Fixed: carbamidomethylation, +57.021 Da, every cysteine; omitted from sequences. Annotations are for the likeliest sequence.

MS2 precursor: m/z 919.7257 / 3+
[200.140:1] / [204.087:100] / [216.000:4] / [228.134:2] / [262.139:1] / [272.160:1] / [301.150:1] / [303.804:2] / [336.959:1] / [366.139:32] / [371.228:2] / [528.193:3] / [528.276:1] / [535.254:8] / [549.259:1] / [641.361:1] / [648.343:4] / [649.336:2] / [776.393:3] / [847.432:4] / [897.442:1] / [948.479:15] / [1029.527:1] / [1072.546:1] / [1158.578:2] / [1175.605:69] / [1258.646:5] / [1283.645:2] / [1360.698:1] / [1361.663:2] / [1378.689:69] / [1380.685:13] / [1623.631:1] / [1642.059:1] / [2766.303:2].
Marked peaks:
262.139	y_2 +DK
535.254	y_4 +CI
648.343	y_5 +I
776.393	y_6 +Q
847.432	y_7 +A
948.479	y_8 +T
228.134	b_2 +NI
528.276	b_5 +TAQ
641.361	b_6 +I
897.442	b_8-NH3
200.140	a_2
204.087	HexNAc
366.139	HexHexNAc
528.193	Hex2HexNAc
1175.605	Y0
1378.689	Y1
301.150	int. TAQ
Suggested sequence: N(HexNAc3Hex6)ITAQICIDK
Certainty: probable
Calculated mass: 2756.1567 Da
Error: -0.5 ppm
Protein match: Collagen alpha-1(VI) chain (Col6a1, Q04857)
Species: Mus musculus
Residues whose order the peaks leave open: N1-I2, C7-I8, D9-K10

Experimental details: The sample was obtained from Mus musculus. Recorded for this sample: strain: C57BL/6; material: knee joint cartilage; health: osteoarthritis (anterior cruciate ligament transection). Proteolytic enzyme: trypsin. Instrument for these spectra: Q Exactive HF.